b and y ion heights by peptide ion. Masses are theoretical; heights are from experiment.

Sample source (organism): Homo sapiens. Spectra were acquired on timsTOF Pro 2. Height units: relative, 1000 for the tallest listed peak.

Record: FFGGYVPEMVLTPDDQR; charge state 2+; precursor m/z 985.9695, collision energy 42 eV
	295.144 [469] <b2+>
	303.178 [145] <y2+>
	352.166 [345] <b3+>
	409.187 [372] <b4+>
	418.204 [221] <y3+>
	572.250 [655] <b5+>
	630.284 [386] <y5+>
	671.319 [448] <b6+>
	731.332 [435] <y6+>
	768.372 [69] <b7+>
	844.416 [193] <y7+>
	897.414 [228] <b8+>
	943.484 [186] <y8+>
	1028.455 [179] <b9+>
	1074.525 [345] <y9+>
	1127.523 [241] <b10+>
	1203.567 [166] <y10+>
	1240.607 [186] <b11+>
	1300.620 [1000] <y11+>
	1341.655 [76] <b12+>
	1399.689 [193] <y12+>

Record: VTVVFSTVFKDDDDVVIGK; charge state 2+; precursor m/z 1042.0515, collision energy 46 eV
	317.218 [882] <y3+>
	399.260 [323] <b4+>
	416.287 [662] <y4+>
	546.329 [1000] <b5+>
	630.382 [162] <y6+>
	633.361 [147] <b6+>
	734.408 [603] <b7+>
	745.409 [882] <y7+>
	975.463 [662] <y9+>
	1103.558 [191] <y10+>
	1250.626 [485] <y11+>
	1450.742 [147] <y13+>
	1537.774 [471] <y14+>

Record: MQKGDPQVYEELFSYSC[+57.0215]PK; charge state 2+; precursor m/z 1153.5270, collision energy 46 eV
	244.166 [1000] <y2+>
	388.201 [182] <b3+>
	491.228 [200] <y4+>
	560.250 [927] <b5+>
	741.324 [200] <y6+>
	884.429 [818] <b8+>
	1001.476 [964] <y8+>
	1176.535 [200] <b10+>
	1422.625 [945] <y11+>

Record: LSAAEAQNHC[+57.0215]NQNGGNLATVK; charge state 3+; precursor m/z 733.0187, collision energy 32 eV
	343.198 [221] <b4+>
	347.229 [471] <y3+>
	437.243 [382] <y9++>
	543.277 [529] <b6+>
	558.294 [147] <y11++>
	706.839 [338] <y13++>
	827.889 [1000] <y15++>
	863.408 [676] <y16++>
	873.479 [397] <y9+>
	890.395 [397] <b17++>
	927.929 [838] <y17++>
	963.448 [338] <y18++>
	998.966 [309] <y19++>
	1001.537 [397] <y10+>
	1042.482 [632] <y20++>

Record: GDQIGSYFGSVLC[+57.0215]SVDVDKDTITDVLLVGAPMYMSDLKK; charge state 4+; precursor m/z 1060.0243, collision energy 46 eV
	275.208 [330] <y2+>
	301.114 [840] <b3+>
	388.292 [443] <y3+>
	414.198 [434] <b4+>
	556.778 [547] <y9++>
	558.252 [547] <b6+>
	592.296 [688] <y10++>
	620.807 [226] <y11++>
	670.341 [104] <y12++>
	721.315 [877] <b7+>
	721.391 [528] <y6+>
	726.883 [104] <y13++>
	868.384 [585] <b8+>
	884.455 [311] <y7+>
	1112.548 [783] <y9+>
	1179.052 [94] <b22++>
	1183.585 [443] <y10+>
	1224.589 [94] <b12+>
	1240.606 [1000] <y11+>
	1287.089 [604] <b24++>
	1339.675 [727] <y12+>
	1452.759 [104] <y13+>
	1507.250 [406] <y27++>

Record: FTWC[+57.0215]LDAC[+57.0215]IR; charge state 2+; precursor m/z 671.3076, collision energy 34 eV
	249.123 [467] <b2+>
	448.234 [511] <y3+>
	519.271 [1000] <y4+>
	634.298 [728] <y5+>
	747.382 [685] <y6+>
	907.412 [750] <y7+>
	1093.492 [370] <y8+>
	1194.539 [522] <y9+>

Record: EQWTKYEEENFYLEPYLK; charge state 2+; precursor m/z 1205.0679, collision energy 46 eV
	444.188 [1000] <b3+>
	520.313 [1000] <y4+>
	649.356 [691] <y5+>
	673.330 [182] <b5+>
	1573.742 [545] <y12+>

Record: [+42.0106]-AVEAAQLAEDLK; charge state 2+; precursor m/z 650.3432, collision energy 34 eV
	260.197 [361] <y2+>
	375.224 [389] <y3+>
	484.240 [139] <b5+>
	575.304 [167] <y5+>
	925.463 [778] <b9+>
	1040.490 [1000] <b10+>